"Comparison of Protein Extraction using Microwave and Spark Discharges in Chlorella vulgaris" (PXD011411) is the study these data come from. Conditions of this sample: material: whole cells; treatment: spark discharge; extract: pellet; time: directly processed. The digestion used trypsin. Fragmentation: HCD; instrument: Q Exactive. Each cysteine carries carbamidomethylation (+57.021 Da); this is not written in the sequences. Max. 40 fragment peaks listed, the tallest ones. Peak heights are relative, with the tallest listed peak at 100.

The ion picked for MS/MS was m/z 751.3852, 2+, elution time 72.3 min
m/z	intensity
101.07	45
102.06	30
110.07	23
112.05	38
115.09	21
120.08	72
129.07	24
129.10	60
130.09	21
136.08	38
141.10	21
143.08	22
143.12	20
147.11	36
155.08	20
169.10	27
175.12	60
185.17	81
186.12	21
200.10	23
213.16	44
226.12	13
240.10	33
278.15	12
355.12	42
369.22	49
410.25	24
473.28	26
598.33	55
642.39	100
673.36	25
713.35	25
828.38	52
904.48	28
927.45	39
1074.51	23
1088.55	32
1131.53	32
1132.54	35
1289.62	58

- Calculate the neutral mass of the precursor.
  First m/z − 1.00728, then × 2: 1500.756 Da.

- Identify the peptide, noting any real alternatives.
  LVGTGFVDDGATPPR
P(correct): 0.99

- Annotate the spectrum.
  101.07 = internal GA-CO | 120.08 = imm. F | 129.07 = internal GA | 175.12 = y_1 | 185.17 = a_2 | 213.16 = b_2 | 369.22 = y_3 | 598.33 = y_6 | 713.35 = y_7 | 828.38 = y_8 | 927.45 = y_9 | 1074.51 = y_10 | 1131.53 = y_11 | 1132.54 = y_11 13C | 1289.62 = y_13

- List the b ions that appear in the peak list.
  b2.

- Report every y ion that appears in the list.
  y1, y3, y6, y7, y8, y9, y10, y11 and y13.